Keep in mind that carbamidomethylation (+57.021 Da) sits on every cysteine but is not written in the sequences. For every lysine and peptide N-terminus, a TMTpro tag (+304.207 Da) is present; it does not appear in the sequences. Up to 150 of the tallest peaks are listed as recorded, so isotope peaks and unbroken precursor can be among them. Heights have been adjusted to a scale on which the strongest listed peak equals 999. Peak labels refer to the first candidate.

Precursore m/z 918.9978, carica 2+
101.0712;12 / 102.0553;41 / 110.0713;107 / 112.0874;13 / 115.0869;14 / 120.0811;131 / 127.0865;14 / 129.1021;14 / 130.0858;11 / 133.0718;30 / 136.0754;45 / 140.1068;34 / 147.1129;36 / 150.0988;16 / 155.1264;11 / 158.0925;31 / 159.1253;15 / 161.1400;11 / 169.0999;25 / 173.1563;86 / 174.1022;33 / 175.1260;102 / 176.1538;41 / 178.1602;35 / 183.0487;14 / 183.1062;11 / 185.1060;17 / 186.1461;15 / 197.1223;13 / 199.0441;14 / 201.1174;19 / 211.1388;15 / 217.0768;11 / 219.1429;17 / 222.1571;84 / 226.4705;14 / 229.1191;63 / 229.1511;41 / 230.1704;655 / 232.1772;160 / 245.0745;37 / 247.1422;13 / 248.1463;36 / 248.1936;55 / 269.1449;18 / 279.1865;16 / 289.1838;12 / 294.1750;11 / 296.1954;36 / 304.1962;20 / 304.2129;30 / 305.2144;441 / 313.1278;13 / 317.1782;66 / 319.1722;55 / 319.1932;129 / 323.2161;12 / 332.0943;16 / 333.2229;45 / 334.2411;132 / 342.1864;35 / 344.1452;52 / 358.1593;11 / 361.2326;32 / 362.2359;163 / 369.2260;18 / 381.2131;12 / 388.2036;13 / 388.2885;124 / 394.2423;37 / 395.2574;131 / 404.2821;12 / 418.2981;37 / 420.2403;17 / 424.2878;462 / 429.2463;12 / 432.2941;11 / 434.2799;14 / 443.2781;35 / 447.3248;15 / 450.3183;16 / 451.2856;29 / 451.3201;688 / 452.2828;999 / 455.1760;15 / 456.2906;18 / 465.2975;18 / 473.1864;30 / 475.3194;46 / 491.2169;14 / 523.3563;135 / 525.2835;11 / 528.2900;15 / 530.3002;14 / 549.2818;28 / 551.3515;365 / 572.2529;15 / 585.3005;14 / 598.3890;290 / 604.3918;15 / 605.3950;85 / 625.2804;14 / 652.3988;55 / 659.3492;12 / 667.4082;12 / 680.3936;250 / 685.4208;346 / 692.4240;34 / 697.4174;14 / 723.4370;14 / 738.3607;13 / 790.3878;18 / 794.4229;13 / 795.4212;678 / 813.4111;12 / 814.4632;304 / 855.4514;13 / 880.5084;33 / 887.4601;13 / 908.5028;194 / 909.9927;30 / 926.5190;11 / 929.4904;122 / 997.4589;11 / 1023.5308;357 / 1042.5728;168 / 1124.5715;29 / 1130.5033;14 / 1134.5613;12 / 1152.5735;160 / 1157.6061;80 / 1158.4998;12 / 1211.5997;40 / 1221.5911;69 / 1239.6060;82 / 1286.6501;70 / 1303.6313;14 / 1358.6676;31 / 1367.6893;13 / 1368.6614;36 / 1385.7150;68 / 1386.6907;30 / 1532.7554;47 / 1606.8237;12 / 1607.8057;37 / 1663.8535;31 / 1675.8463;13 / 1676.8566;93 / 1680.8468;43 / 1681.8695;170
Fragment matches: 451.32: y1 +K, 598.39: y2 +F, 685.42: y3 +S, 814.46: y4 +E, 929.49: y5 +D, 1042.57: y6 +L, 1157.61: y7 +D, 1286.65: y8 +E, 1385.72: y9 +V, 452.28: b1 +F, 551.35: b2 +V, 680.39: b3 +E, 795.42: b4 +D, 908.50: b5 +L, 1023.53: b6 +D, 1152.57: b7 +E, 1239.61: b8 +S, 667.41: y3-H2O, 1134.56: b7-H2O, 1221.59: b8-H2O, 1368.66: b9-H2O, 424.29: a1, 523.36: a2, 652.40: a3, 880.51: a5, 909.99: p-H2O^2+, 229.12: internal VE, 245.07: internal ED, 344.15: internal VED, 358.16: internal EDL, 473.19: internal EDLD, 102.06: Imm-E, 120.08: Imm-F, 305.21: whole tag
Top hit: FVEDLDESFK
Assignment confidence: 99%
Calculated mass: 1835.9802 Da
Bond coverage: 9 of 9
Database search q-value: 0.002
Taxon: Homo sapiens
Observed mass: 1835.981 Da
Cleavage: one end was not made by the enzyme
Order not fixed by the main ion series: none

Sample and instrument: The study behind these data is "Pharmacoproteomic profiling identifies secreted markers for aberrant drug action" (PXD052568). Derived from Homo sapiens. Conditions of this sample: strain: HepaRG. enzyme=trypsin.